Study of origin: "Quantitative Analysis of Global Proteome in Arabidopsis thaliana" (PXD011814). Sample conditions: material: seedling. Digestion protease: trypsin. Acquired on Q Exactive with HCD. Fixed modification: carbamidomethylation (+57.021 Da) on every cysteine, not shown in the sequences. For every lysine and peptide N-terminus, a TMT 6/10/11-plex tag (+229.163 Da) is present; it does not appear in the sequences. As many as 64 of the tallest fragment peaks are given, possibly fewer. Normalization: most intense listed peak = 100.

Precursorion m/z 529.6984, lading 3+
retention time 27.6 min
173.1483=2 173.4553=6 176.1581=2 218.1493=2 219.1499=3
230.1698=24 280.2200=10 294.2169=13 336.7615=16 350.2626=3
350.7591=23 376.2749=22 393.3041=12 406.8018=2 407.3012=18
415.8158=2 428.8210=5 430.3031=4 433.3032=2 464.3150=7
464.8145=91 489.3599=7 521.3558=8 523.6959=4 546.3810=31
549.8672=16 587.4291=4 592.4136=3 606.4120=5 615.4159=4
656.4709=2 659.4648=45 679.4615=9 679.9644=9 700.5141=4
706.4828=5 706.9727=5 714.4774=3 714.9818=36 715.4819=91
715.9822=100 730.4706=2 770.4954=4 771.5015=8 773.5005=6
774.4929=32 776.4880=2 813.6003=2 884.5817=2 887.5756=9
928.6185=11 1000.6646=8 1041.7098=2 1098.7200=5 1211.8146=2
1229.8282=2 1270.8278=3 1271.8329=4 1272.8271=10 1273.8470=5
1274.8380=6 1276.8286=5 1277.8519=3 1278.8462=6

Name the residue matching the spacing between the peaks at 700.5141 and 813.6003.
For a gap of 113.0862, the match is leucine or isoleucine (L/I), with residue mass 113.0841.

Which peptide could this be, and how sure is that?
KLIDLGLK
Match probability: 99%

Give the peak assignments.
376.27  y1
489.36  y2
546.38  y3
659.46  y4
774.49  y5
887.58  y6
1000.66  y7
587.43  b1
294.22  b1++
700.51  b2
350.76  b2++
813.60  b3
407.30  b3++
928.62  b4
464.81  b4++
1041.71  b5
521.36  b5++
1098.72  b6
549.87  b6++
1211.81  b7
606.41  b7++
523.70  prec-H2O+++
230.17  intact tag

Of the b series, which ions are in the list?
b1, b2, b3, b4, b5, b6 and b7.

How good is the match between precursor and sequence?
Error in ppm: -0.4 (calculated m/z 529.6986).